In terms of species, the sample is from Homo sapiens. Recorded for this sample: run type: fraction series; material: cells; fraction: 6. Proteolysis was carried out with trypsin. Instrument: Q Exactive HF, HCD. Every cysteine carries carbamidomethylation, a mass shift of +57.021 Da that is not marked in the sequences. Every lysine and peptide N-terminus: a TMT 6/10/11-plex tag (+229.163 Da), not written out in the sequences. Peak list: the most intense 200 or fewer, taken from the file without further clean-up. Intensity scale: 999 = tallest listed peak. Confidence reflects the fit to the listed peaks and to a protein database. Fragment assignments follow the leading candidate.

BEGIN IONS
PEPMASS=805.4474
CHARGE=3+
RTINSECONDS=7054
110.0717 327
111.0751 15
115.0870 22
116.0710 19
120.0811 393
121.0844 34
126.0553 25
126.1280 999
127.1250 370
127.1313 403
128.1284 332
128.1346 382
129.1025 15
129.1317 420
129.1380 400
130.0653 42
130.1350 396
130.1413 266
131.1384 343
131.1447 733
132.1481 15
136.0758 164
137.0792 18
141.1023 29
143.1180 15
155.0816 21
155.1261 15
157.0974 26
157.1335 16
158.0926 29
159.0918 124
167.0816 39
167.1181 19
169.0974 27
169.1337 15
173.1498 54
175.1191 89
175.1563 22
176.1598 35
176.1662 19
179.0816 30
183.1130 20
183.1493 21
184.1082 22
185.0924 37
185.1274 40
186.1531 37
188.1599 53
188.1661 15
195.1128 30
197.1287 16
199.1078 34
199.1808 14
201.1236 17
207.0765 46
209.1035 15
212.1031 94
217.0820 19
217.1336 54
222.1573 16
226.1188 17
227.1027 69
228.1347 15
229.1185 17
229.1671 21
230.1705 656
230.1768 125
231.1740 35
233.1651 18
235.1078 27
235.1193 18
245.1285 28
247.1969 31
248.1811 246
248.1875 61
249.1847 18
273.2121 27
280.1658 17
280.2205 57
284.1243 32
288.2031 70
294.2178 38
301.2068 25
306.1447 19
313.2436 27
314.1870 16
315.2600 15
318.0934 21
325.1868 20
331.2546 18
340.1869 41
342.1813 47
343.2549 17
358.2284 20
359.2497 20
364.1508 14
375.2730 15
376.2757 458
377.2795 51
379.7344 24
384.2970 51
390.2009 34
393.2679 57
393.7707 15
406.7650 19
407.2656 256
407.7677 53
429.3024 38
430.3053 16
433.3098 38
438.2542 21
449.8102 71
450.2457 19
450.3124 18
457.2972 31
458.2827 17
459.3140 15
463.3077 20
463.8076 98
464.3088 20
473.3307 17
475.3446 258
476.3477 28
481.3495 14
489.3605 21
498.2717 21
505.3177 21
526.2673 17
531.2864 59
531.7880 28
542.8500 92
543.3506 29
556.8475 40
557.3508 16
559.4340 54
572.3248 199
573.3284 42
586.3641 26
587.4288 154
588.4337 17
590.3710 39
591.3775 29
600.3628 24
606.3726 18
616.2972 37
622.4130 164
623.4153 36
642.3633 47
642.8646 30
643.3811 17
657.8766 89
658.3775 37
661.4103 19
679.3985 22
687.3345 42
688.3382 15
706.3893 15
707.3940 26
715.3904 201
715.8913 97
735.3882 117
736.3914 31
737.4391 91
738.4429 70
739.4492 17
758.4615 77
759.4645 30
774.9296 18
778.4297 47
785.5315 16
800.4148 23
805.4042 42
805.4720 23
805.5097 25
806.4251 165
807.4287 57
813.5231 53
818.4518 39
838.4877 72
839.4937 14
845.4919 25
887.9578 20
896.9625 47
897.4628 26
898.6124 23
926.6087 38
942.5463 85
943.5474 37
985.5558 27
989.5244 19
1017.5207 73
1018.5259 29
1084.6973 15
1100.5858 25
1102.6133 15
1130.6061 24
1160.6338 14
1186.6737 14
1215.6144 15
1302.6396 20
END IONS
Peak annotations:
120.0811 imm. F
121.0844 imm. F isotope
126.1280 reporter ion
127.1250 reporter ion
127.1313 reporter ion
128.1284 reporter ion
128.1346 reporter ion
129.1317 reporter ion
129.1380 reporter ion
130.1350 reporter ion
130.1413 reporter ion
131.1384 reporter ion
131.1447 reporter ion
132.1481 reporter ion isotope
159.0918 imm. W
230.1705 tag ion
231.1740 tag ion isotope
294.2178 b1++
318.0934 internal SDD
340.1869 internal PEL
359.2497 y1-NH3
364.1508 internal DFT
376.2757 y1
377.2795 y1 isotope
407.2656 b3++
407.7677 b3++ isotope
463.8076 b4++
464.3088 b4++ isotope
475.3446 y2
476.3477 y2 isotope
526.2673 internal PELW
556.8475 b5++
557.3508 b5++ isotope
559.4340 a1
587.4288 b1
588.4337 b1 isotope
600.3628 b6++
622.4130 y3
623.4153 y3 isotope
657.8766 b7++
658.3775 b7++ isotope
706.3893 b8-H2O++
715.3904 b8++
715.8913 b8++ isotope
737.4391 y4
738.4429 y4 isotope
739.4492 y4 2nd isotope
785.5315 a3
813.5231 b3
838.4877 y5
839.4937 y5 isotope
887.9578 b11-H2O++
896.9625 b11++
897.4628 b11++ isotope
898.6124 a4
926.6087 b4
985.5558 y6
1100.5858 y7
1215.6144 y8
1302.6396 y9
Top candidate: KPELWSDDFTDFVK
Match probability: 99%
Modified residues: only the fixed ones
Calculated mass: 2413.3138 Da
Error: +2.7 ppm
Matched intensity: 63%
Backbone bonds with an ion: 12 of 13
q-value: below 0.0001
From protein: Serine/threonine-protein kinase 3 (STK3, Q13188)
Residues: 243-256